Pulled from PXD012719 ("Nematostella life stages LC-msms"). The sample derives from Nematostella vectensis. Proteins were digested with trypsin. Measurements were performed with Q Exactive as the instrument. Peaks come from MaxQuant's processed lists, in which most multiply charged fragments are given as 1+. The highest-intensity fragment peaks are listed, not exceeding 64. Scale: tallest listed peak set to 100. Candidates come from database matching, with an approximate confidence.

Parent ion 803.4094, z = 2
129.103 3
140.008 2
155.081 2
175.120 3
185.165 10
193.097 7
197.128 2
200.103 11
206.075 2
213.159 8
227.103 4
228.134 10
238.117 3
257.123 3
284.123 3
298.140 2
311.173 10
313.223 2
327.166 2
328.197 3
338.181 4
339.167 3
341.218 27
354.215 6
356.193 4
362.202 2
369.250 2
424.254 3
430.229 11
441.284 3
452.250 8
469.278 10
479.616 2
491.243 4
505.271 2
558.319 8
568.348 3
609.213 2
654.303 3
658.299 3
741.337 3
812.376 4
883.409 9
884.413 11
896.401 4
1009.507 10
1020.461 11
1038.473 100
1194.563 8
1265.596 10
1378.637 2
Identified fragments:
y1-H2O 129.103
a2 185.165
int VP 197.128
int QA 200.103
b2 213.159
int PE 227.103
int VQ 228.134
int QAG 257.123
int PEA 298.140
a3 313.223
b3 341.218
int VQAG 356.193
y3 362.202
b5-NH3 452.250
b5 469.278
y4 491.243
b6 568.348
y5 654.303
y6 741.337
y7 812.376
y9-H2O 1020.461
y9 1038.473
y11 1194.563
y12 1265.596
Candidate: LVQAGVPEASYENTK - 0.99
Mods: none
Molecular formula: C70H112N18O25
Intensity explained: 67%
Bonds covered: 10 of 14
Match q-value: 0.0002
Protein: Activator of Hsp90 ATPase AHSA1-like N-terminal domain-containing protein (NEMVEDRAFT_v1g118846, A7SHS1)
Protein positions: 302-316
Organism: Nematostella vectensis
Order not fixed by the main ion series: L1-V2, P7-E8, N13-K15